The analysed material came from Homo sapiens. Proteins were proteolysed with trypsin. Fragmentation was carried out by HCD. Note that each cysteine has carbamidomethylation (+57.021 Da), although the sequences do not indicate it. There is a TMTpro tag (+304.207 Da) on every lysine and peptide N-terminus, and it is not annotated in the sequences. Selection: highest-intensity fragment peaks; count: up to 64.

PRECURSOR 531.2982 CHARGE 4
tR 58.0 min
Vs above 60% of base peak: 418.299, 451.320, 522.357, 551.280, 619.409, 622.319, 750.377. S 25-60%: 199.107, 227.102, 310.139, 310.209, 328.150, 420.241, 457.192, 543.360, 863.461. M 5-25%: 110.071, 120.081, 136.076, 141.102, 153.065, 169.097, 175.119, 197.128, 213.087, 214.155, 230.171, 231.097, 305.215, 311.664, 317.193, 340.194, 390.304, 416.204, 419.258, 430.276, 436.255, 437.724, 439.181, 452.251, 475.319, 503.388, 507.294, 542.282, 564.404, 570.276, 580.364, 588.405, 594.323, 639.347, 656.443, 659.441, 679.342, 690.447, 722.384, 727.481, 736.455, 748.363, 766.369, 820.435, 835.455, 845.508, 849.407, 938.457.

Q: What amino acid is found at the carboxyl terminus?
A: Lysine, written K.

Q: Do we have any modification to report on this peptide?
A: No, there is none to report.

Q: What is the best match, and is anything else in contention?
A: DMAQLPETEIAPAK
Match probability: 99%

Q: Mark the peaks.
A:
ion	m/z
y1 +K	451.320
y2 +A	522.357
y3 +P	619.409
y3^2	310.209
y4 +A	690.447
b1 +D	420.241
b2 +M	551.280
b3 +A	622.319
b4 +Q	750.377
b5 +L	863.461
a3	594.323
a4	722.384
AP-28 internal	141.102
AP internal	169.097
PE-28 internal	199.107
ET-18 internal	213.087
PE internal	227.102
ET internal	231.097
PET-18 internal	310.139
PET internal	328.150
PETE internal	457.192
PETEI internal	570.276
intact tag	305.215

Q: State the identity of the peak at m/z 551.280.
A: Assignment for m/z 551.280: b2, i.e. the first 2 residues (DM), charge 1+.

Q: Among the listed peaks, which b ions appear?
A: b1, b2, b3, b4 and b5.

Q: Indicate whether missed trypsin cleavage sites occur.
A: Count: 0.

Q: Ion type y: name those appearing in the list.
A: y1, y2, y3 and y4.